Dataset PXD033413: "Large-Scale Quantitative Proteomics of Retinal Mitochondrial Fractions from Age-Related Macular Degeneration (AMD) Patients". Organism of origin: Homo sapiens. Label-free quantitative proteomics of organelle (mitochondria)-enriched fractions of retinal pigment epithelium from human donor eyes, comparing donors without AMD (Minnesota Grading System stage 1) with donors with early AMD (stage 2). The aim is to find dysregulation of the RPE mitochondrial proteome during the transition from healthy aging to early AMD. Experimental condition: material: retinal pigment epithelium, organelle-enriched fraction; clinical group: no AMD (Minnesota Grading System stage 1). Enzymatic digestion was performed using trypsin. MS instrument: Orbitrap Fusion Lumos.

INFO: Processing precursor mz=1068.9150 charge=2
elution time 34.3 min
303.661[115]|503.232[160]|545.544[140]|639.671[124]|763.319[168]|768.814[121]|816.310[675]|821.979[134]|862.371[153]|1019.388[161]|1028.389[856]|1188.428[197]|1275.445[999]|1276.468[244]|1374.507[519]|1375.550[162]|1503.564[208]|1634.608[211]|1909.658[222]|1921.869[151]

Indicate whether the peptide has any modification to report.
Yes, namely carbamidomethylation on C3, carbamidomethylation on C9, carbamidomethylation on C15 and carbamidomethylation on C16.

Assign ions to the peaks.
  816.310 y6+
  1028.389 y8+ +PD
  1188.428 y9+ +C(cam)
  1275.445 y10+ +S
  1374.507 y11+ +V
  1503.564 y12+ +E
  1634.608 y13+ +M
  1909.658 y15+ +C(cam)D
  1019.388 y16++ +K
  503.232 b4+
  763.319 b6+ +ME
  862.371 b7+ +V

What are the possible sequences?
{"VKC(cam)DMEVSC(cam)PDGYTC(cam)C(cam)R": "secure"}

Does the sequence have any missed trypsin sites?
The number of missed sites is 1: after K2.

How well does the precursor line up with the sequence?
A theoretical m/z of 1068.9174 puts the error at -2.3 ppm.

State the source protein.
Progranulin (GRN, P28799), residues 282 to 298.